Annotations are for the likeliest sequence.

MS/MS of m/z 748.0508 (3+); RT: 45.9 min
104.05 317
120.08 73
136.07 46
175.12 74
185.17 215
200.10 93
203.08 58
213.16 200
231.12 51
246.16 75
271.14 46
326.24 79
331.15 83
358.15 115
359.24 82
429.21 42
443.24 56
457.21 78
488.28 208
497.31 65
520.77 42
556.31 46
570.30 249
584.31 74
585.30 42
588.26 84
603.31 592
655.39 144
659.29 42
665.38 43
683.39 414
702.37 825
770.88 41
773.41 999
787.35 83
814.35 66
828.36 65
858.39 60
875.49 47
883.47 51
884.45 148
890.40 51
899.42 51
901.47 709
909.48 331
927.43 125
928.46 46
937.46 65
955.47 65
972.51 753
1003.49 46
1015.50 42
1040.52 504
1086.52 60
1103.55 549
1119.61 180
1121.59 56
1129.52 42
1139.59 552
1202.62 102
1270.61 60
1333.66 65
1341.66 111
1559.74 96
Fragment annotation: y1+ 175.12; y2+ 246.16; y3+ 359.24; y4+ 488.28; y5+ 603.31; y6+ 702.37; y7+ 773.41; y8+ 901.47; y9+ 972.51; y10+ 1103.55; y11+ 1202.62; y12+ 1333.66; y14+ 1559.74; y19++ 1015.50; b2+ 213.16; b3+ 326.24; b6+ 497.31; b7+ 683.39; b9+ 909.48; b10+ 1040.52; b11+ 1139.59; b12+ 1270.61; b13+ 1341.66; y5-H2O+ 585.30; y8-H2O+ 883.47; y8-NH3+ 884.45; y9-NH3+ 955.47; y10-NH3+ 1086.52; b7-H2O+ 665.38; b11-H2O+ 1121.59; a2+ 185.17; a7+ 655.39; int AQ 200.10; int MA 203.08; int MV 231.12; int PEMV 457.21; int PEMVM 588.26; int PEMVMA 659.29; imm M 104.05
Top hit: VLLGGGWPEMVMAQAVDELAR [0.99]
Chemical formula: C99H160N26O29S2
Calculated mass: 2241.1286 Da
Mass error: +0.9 ppm
Matched intensity: 83%
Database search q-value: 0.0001
Protein: T-complex protein 1 subunit beta (CEY00_Acc11877, A0A2R6R3K9)
Protein's organism: Actinidia chinensis
Precursor neutral mass: 2241.131 Da

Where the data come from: The specimen is from Actinidia chinensis. EVs pelleted by ultracentrifugation (100000 g) from germination medium, lysed in RIPA, S-trap trypsin digestion, RP-HPLC (C18 microflow) on TripleTOF 6600+, data-dependent acquisition (Top 30). Experimental condition: material: extracellular vesicles from pollen; treatment: germinated pollen; medium: germination medium (10% sucrose, boric acid, calcium nitrate). The enzyme used for digestion was trypsin. Spectra from TripleTOF 6600.